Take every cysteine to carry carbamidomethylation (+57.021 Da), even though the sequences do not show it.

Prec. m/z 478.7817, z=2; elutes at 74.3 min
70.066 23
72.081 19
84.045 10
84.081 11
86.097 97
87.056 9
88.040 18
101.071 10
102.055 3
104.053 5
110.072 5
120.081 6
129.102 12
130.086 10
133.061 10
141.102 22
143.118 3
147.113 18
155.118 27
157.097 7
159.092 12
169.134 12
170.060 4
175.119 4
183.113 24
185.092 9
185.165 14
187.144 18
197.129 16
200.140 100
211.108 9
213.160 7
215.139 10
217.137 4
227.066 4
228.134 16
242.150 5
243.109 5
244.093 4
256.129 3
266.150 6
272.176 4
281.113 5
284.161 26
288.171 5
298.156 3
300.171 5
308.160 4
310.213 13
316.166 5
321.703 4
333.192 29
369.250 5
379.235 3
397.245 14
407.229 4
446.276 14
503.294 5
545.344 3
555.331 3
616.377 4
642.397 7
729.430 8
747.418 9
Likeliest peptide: NISPVLWK
Certainty: secure
Could also be: nothing close
PTMs: none | Precursor mass error: -0.3 ppm | Backbone bonds with an ion: 6 of 7 | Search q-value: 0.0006 | Peptide ends: one end was not made by the enzyme
Peaks accounted for: 147.113 (y1) | 333.192 (y2) | 446.276 (y3) | 545.344 (y4) | 642.397 (y5) | 321.703 (y5^2) | 729.430 (y6) | 228.134 (b2) | 129.102 (y1-18) | 130.086 (y1-17) | 316.166 (y2-17) | 211.108 (b2-17) | 87.056 (a1) | 200.140 (a2) | 157.097 (int(SP-28)) | 169.134 (int(PV-28)) | 185.092 (int(SP)) | 185.165 (int(VL-28)) | 197.129 (int(PV)) | 213.160 (int(VL)) | 266.150 (int(SPV-18)) | 272.176 (int(LW-28)) | 284.161 (int(SPV)) | 300.171 (int(LW)) | 310.213 (int(PVL)) | 397.245 (int(ISPV)) | 70.066 (immonium P) | 72.081 (immonium V) | 84.081 (immonium K-17) | 86.097 (immonium L/I) | 159.092 (immonium W)

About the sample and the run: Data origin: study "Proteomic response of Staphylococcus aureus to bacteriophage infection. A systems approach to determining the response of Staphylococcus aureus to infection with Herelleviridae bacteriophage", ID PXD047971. Sample origin: Staphylococcus aureus. Recorded for this sample: strain: SA191REV (sequence type 239); material: cells; medium: LB. Proteins were proteolysed with trypsin. Instrument = Q Exactive HF.